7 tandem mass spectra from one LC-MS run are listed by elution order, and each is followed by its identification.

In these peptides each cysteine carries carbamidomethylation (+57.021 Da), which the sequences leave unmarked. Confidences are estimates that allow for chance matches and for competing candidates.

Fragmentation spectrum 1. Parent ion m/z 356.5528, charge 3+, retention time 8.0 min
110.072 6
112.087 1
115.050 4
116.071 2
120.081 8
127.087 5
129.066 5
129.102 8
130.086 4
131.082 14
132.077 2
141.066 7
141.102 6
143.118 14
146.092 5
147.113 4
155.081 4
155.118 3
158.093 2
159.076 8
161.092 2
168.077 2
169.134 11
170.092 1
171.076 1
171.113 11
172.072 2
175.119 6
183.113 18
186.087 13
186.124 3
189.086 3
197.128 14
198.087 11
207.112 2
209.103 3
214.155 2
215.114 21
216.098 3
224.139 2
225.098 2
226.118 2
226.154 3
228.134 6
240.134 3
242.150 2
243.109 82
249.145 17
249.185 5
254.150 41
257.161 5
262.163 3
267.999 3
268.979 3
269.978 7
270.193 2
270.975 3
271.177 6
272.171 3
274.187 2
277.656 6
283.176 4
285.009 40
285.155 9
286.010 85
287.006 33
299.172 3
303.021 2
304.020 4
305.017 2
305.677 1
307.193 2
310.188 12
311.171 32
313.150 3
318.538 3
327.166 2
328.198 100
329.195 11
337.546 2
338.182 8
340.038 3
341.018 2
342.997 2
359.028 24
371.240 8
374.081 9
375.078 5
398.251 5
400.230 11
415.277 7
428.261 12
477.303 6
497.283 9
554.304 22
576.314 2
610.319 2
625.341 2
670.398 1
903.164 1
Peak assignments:
y(1): 175.119
y(2): 274.187
y(3): 371.240
y(3)^2: 186.124
y(4): 428.261
y(5): 670.398
y(5)^3: 224.139
b(2): 270.193
b(3): 398.251
y(1)-17: 158.093
y(2)-17: 257.161
b(2)-17^2: 127.087
immonium R-17: 112.087
Top candidate: RIQK(gg)GPVR (0.90)
Formula: C45H82N18O12
Backbone bonds with an ion: 6 of 7
Neutral mass: 1066.637 Da

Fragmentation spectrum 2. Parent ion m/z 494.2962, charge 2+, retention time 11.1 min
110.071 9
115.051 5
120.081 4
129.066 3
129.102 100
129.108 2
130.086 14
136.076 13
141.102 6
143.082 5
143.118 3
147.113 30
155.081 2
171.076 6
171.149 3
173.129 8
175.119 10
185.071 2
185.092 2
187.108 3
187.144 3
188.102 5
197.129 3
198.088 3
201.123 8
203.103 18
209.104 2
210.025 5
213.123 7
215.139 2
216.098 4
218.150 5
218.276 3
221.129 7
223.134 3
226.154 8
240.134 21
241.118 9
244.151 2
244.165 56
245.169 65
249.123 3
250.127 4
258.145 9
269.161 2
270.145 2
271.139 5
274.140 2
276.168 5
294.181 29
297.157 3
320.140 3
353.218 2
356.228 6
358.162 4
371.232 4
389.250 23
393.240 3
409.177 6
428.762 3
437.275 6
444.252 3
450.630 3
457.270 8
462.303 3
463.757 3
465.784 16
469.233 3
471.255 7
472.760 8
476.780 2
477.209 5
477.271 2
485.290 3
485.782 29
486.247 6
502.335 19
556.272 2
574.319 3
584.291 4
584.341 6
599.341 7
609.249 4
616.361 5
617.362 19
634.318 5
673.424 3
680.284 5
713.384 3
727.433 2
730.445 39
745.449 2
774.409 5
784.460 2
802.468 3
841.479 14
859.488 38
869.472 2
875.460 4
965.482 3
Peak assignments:
y(1): 147.113
y(2): 389.250
y(3): 502.335
y(4): 617.362
y(5): 730.445
y(6): 859.488
b(2): 258.145
b(3): 371.232
b(5): 599.341
b(6): 841.479
y(1)-18: 129.102
y(1)-17: 130.086
b(2)-18: 240.134
b(2)-17: 241.118
b(3)-18: 353.218
b(4)-17: 469.233
parent-18^2: 485.290
parent-17^2: 485.782
ELD internal: 358.162
DLK(gg) internal: 471.255
LDLK(gg) internal: 584.341
Top candidate: KELDLK(gg)K (0.99)
Formula: C43H78N12O14
Backbone bonds with an ion: 6 of 6
Neutral mass: 986.578 Da

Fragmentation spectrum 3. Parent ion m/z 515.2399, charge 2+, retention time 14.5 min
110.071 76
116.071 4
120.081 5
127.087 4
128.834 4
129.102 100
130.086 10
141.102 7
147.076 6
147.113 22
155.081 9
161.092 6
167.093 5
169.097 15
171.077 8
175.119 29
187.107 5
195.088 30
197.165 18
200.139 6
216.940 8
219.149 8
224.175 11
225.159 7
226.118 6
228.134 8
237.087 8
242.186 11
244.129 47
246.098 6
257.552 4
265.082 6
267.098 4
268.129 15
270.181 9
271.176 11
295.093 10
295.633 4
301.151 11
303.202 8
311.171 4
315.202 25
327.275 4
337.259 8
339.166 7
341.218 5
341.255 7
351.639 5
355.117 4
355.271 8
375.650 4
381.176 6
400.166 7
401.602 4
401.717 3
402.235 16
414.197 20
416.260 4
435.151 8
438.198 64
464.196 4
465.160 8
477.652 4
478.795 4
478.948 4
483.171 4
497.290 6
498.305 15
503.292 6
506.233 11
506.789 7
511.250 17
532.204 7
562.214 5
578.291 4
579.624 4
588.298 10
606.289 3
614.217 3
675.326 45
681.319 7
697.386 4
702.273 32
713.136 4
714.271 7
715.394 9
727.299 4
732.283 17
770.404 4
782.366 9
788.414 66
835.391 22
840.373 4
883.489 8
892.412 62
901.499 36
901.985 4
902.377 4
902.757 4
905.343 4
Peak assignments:
y(1): 175.119
y(3): 416.260
y(6): 835.391
y(7): 892.412
b(2): 195.088
b(3): 355.117
b(5): 614.217
b(6): 727.299
y(4)-17: 498.305
y(7)-17^2: 438.198
a(2): 167.093
parent-18^2: 506.233
VLQ internal: 341.218
immonium H: 110.071
Top candidate: HGCCVLQR (0.99)
Formula: C40H68N16O12S2
Backbone bonds with an ion: 6 of 7
Neutral mass: 1028.465 Da
Further peaks fit a co-eluting peptide: KLISGESPAK [z=2] - y(1) 147.113, b(2) 242.186, y(3) 315.202, b(3) 355.271, y(4) 402.235, y(6) 588.298, y(7) 675.326, b(7) 715.394, y(8) 788.414, b(9) 883.489, y(9) 901.499

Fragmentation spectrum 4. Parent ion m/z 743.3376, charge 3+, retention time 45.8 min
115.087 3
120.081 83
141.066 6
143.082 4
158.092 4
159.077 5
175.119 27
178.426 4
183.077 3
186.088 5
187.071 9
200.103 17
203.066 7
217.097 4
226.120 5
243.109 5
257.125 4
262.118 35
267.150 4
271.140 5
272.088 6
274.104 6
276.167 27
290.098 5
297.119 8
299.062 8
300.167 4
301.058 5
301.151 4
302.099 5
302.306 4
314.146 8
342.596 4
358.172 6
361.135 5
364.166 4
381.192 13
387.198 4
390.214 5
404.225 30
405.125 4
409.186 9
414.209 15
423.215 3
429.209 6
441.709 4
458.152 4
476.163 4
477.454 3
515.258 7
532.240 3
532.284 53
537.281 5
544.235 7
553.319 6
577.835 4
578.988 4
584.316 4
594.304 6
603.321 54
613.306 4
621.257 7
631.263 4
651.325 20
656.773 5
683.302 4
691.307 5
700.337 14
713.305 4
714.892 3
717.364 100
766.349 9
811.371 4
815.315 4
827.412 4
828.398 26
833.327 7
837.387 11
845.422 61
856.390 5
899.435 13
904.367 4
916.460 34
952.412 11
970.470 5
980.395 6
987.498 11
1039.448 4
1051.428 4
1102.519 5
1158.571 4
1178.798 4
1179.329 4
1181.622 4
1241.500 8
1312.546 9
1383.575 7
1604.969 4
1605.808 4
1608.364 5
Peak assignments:
y(1): 175.119
y(2): 276.167
y(3): 404.225
y(4): 532.284
y(5): 603.321
y(6): 717.364
y(7): 845.422
y(7)^2: 423.215
y(8): 916.460
y(9): 987.498
y(10): 1102.519
b(3): 262.118
b(4): 409.186
b(5): 651.325
b(6): 766.349
b(7): 837.387
b(8): 952.412
b(9): 1039.448
b(11): 1241.500
b(11)^2: 621.257
b(12): 1312.546
b(12)^2: 656.773
b(13): 1383.575
y(1)-17: 158.092
y(3)-17: 387.198
y(4)-17: 515.258
y(6)-17: 700.337
y(7)-18: 827.412
y(7)-17: 828.398
y(7)-18^2: 414.209
y(8)-17: 899.435
y(9)-17: 970.470
a(4): 381.192
AA-28 internal: 115.087
AA internal: 143.082
DA-28 internal: 159.077
NA internal: 186.088
DA internal: 187.071
AQ internal: 200.103
DS internal: 203.066
QN internal: 243.109
QQ internal: 257.125
AAQ internal: 271.140
DSS-18 internal: 272.088
ADS internal: 274.104
DSS internal: 290.098
DAD internal: 302.099
AQN internal: 314.146
K(gg)D internal: 358.172
ADSS internal: 361.135
FK(gg) internal: 390.214
DSSD internal: 405.125
K(gg)DA internal: 429.209
FFK(gg) internal: 537.281
K(gg)DAD internal: 544.235
GFFK(gg) internal: 594.304
immonium F: 120.081
Top candidate: GGFFK(gg)DADSSDAAQNAQQTR (0.99)
Formula: C91H138N30O36
Backbone bonds with an ion: 17 of 19
Neutral mass: 2226.991 Da

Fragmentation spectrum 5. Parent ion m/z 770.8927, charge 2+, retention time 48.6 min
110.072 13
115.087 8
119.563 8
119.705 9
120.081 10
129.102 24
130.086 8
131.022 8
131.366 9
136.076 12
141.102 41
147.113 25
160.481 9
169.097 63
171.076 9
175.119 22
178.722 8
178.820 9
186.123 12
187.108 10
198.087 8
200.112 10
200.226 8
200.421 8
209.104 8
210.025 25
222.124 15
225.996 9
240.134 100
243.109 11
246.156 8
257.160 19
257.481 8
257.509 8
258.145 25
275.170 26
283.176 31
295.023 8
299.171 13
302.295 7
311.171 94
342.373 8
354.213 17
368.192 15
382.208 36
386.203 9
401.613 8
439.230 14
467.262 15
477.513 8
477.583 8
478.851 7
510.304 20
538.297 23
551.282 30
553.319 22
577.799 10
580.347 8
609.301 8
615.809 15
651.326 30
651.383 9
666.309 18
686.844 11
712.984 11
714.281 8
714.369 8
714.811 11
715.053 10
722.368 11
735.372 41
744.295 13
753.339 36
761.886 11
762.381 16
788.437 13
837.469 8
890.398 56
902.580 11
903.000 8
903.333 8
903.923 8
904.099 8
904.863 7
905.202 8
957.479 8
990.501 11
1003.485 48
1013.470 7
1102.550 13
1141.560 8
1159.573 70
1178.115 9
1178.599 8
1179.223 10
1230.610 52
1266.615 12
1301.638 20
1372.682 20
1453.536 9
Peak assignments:
y(1): 147.113
y(2): 275.170
y(4): 551.282
y(5): 666.309
y(6): 753.339
y(7): 890.398
y(8): 1003.485
y(9): 1102.550
y(10): 1159.573
y(11): 1230.610
y(11)^2: 615.809
y(12): 1301.638
y(12)^2: 651.326
y(13): 1372.682
y(13)^2: 686.844
y(14)^2: 735.372
b(2): 169.097
b(3): 240.134
b(4): 311.171
b(5): 382.208
b(6): 439.230
b(7): 538.297
b(8): 651.383
b(9): 788.437
b(11): 990.501
b(13): 1266.615
y(1)-18: 129.102
y(1)-17: 130.086
y(2)-18: 257.160
y(2)-17: 258.145
y(3)-18: 386.203
y(10)-18: 1141.560
b(3)-18: 222.124
a(2): 141.102
a(4): 283.176
a(5): 354.213
a(7): 510.304
parent-18^2: 761.886
parent-17^2: 762.381
AAGV internal: 299.171
PAAAG internal: 368.192
PAAAGV internal: 467.262
immonium H: 110.072
immonium F: 120.081
Top candidate: APAAAGVIHSDFEQK (0.99)
Formula: C68H105N19O22
Backbone bonds with an ion: 13 of 14
Neutral mass: 1539.771 Da

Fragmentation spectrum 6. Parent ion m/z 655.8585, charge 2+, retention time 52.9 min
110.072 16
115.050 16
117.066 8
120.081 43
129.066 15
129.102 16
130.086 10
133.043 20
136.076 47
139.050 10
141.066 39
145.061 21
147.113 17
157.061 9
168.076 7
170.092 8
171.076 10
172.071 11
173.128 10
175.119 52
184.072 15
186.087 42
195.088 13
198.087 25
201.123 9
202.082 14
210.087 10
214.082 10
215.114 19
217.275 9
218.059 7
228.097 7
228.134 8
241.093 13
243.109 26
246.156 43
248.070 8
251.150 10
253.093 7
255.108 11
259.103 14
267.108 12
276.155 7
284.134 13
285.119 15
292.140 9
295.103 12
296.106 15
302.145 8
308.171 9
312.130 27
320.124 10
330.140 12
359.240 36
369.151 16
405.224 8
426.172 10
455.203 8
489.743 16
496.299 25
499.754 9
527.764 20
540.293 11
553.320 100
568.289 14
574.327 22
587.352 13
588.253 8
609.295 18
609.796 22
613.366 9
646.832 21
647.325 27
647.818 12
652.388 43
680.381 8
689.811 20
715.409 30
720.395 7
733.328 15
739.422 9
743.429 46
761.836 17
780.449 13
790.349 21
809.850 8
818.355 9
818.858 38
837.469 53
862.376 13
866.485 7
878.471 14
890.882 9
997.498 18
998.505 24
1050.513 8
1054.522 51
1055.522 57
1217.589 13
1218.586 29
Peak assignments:
y(1): 147.113
y(2): 276.155
y(7): 743.429
y(11)^2: 574.327
b(4): 455.203
b(5): 568.289
y(1)-18: 129.102
y(1)-17: 130.086
b(6)-18: 647.325
a(5): 540.293
immonium H: 110.072
immonium Y: 136.076
Top candidate: YPGHIPLTGVEK (0.90)
Formula: C61H95N15O17
Backbone bonds with an ion: 5 of 11
Neutral mass: 1309.702 Da
Further peaks fit a co-eluting peptide: GGAGSGGGSCYGCGQVGHLAR [z=3] - b(2) 115.050, y(1) 175.119, b(3) 186.087, b(4) 243.109, y(2) 246.156, b(5) 330.140, y(3) 359.240, y(4) 496.299, y(5) 553.320, y(6) 652.388, y(7) 780.449, y(8) 837.469, y(9) 997.498, y(10) 1054.522, y(11) 1217.589

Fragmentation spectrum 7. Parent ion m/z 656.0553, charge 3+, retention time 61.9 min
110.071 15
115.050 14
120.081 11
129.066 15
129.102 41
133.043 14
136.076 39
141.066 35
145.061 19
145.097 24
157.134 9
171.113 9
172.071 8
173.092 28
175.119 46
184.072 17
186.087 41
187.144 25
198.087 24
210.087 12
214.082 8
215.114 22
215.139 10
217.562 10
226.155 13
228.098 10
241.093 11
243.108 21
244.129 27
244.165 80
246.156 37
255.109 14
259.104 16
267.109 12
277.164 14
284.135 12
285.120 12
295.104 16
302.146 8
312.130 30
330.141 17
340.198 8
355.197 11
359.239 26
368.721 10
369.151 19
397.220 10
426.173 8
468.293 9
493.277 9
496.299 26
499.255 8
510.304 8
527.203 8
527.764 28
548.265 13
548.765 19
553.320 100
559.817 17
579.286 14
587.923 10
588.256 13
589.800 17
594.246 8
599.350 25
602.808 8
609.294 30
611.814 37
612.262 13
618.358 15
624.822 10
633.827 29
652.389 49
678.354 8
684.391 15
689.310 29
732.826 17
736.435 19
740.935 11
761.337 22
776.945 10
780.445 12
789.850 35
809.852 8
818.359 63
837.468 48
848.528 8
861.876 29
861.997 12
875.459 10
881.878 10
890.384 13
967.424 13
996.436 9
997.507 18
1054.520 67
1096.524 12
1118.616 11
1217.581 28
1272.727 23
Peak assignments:
y(2): 244.165
y(6): 736.435
y(6)^2: 368.721
y(10): 1118.616
y(10)^2: 559.817
y(15)^3: 599.350
y(16)^3: 618.358
b(2): 171.113
b(4): 510.304
b(7): 848.528
b(12)^2: 684.391
b(13)^2: 740.935
b(15)^2: 861.997
y(1)-18: 129.102
y(2)-18: 226.155
y(3)-18: 355.197
b(4)-17: 493.277
immonium H: 110.071
Top candidate: LGPK(gg)KPLPDAVHILEPK (0.90)
Formula: C91H152N24O24
Backbone bonds with an ion: 8 of 16
Neutral mass: 1965.144 Da
Further peaks fit a co-eluting peptide: GGAGSGGGSCYGCGQVGHLAR [z=3] - b(2) 115.050, y(1) 175.119, b(3) 186.087, b(4) 243.108, y(2) 246.156, b(5) 330.141, y(3) 359.239, y(4) 496.299, y(5) 553.320, y(6) 652.389, y(7) 780.445, y(8) 837.468, y(10) 1054.520, y(11) 1217.581

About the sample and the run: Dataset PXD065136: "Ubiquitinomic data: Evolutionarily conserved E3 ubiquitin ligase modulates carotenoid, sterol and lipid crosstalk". Sample from Phaffia rhodozyma. Recorded for this sample: strain: CBS 6938; genotype: wild type; material: cells; time: 12 h culture; extract: K-ε-GG ubiquitin remnant peptide enrichment. enzyme=trypsin. Instrument: Q Exactive HF-X; fragmentation: HCD.